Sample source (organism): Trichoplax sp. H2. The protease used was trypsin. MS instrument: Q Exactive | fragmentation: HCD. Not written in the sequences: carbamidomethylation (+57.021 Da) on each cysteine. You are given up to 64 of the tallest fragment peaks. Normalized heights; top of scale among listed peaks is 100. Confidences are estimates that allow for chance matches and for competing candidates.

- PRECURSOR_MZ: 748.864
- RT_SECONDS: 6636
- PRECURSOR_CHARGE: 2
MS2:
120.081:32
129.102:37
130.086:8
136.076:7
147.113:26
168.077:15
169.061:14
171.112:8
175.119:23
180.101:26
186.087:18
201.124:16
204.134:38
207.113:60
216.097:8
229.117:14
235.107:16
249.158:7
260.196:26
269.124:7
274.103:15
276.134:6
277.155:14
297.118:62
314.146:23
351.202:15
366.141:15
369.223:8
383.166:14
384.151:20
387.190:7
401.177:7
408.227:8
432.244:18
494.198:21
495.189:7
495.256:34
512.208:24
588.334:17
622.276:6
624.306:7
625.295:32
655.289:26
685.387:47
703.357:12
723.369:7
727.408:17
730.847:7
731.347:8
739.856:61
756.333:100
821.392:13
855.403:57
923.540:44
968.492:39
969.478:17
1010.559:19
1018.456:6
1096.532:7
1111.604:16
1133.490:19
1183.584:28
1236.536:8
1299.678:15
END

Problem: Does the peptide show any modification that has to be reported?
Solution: No modifications to list.

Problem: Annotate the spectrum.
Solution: y1 +K at 147.113, y2 +G at 204.134, y3 +F at 351.202, y4 +G at 408.227, y5 +S at 495.256, y6 +C at 655.289, y7 +T at 756.333, y8 +V at 855.403, y9 +L at 968.492, y10 +Q at 1096.532, y11 +S at 1183.584, b2 +QG at 186.087, b3 +Q at 314.146, b4 +S at 401.177, y1-H2O at 129.102, y1-NH3 at 130.086, b2-H2O at 168.077, b2-NH3 at 169.061, b3-NH3 at 297.118, b4-H2O at 383.166, b4-NH3 at 384.151, b5-NH3 at 512.208, b6-H2O at 624.306, b6-NH3 at 625.295, b7-H2O at 723.369, p-H2O++ at 739.856, internal-VT at 201.124, internal-QS at 216.097, immonium F at 120.081

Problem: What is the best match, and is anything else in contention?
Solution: QGQSQLVTCSGFGK
How sure: near certain, 99%